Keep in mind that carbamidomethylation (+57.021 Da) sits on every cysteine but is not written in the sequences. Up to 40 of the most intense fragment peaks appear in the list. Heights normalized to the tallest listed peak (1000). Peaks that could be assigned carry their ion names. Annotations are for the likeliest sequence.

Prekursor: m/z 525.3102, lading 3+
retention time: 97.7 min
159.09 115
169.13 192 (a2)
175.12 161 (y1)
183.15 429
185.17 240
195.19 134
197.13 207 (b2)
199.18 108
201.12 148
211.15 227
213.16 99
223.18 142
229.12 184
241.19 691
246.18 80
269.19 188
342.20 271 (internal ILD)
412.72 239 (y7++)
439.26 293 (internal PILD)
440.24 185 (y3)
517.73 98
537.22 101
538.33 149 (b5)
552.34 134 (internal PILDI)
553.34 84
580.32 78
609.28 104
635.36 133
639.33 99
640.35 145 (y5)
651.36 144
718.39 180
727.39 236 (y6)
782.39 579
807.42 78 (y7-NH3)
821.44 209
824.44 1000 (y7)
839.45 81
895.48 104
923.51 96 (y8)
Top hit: VPILDIVPSSIHQR, probability 0.99
Modifications: none | Cleavages seen: 8 of 13 | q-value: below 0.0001 | Species: Bombyx mori | Precursor neutral mass: 1572.909 Da | Order taken from the database: V1-P2, I3-D5, S10-I11, H12-Q13

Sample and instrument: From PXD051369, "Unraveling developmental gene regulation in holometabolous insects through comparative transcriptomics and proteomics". The sample material stems from Bombyx mori. Cryo-milled whole animals lysed in LDS/DTT, short NuPAGE gel run, in-gel trypsin digestion, C18 StageTips; 50 cm C18 nanoLC, Orbitrap Exploris 480, positive mode, top-20 DDA; MaxQuant LFQ. Sample details: material: whole animal; time: egg, freshly laid (white); stage: egg. Digestion was done with trypsin. The fragmentation method was HCD, and the measurements were made on Orbitrap Exploris 480.